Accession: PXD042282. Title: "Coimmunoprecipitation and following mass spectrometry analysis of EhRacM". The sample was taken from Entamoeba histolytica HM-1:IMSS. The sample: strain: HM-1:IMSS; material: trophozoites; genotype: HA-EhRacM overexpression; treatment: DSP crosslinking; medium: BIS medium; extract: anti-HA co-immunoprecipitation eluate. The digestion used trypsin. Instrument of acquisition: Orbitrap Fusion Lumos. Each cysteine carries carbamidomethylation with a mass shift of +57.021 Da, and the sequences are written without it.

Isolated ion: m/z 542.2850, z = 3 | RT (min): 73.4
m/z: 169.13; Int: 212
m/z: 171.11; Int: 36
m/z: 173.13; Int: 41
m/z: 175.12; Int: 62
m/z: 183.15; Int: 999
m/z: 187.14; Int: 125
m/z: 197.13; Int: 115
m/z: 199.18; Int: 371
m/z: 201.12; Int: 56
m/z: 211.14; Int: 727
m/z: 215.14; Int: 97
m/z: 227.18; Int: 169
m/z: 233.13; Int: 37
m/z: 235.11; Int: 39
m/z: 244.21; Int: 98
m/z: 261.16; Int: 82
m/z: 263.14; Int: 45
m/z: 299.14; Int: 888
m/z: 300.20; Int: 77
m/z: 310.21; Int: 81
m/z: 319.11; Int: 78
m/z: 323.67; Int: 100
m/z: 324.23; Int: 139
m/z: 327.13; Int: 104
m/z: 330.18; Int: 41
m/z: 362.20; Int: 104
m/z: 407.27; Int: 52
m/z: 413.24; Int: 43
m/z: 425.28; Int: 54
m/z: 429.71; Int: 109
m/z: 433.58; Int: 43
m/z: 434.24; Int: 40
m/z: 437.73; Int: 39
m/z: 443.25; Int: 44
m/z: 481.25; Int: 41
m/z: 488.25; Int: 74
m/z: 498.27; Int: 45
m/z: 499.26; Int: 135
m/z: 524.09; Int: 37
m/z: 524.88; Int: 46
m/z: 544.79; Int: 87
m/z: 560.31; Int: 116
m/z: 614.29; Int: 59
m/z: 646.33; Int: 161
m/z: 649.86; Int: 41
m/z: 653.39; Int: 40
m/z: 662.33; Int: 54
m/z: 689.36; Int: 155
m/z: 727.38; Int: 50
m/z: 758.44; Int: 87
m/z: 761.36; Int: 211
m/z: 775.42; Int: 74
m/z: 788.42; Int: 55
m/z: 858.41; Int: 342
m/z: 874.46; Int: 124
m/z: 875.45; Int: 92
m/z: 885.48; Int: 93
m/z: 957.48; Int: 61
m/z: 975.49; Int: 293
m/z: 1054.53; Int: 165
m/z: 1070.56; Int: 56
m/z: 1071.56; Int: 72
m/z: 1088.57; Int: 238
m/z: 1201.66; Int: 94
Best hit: YYPLLTLDFHTNK
How sure: very high, 99%
Elemental formula: C78H113N17O21 | Calculated mass: 1623.8297 Da | Mass error: +2.1 ppm | Bonds covered: 10 of 12 | Measured neutral mass: 1623.833 Da | Order taken from the database: N12-K13
Fragment assignments: y2 (261.16); a2 (299.14); y5(2+) (323.67); internal-PLL (324.23); b2 (327.13); y3 (362.20); internal-PLLT (425.28); y11(3+) (433.58); y7(2+) (437.73); internal-LTLD (443.25); y4-H2O (481.25); y8(2+) (488.25); y4 (499.26); y9(2+) (544.79); y5 (646.33); y11(2+) (649.86); internal-PLLTLD (653.39); y6 (761.36); y8-H2O (957.48); y8 (975.49); y9-H2O (1070.56); y9-H2O 13C (1071.56); y9 (1088.57); y10 (1201.66)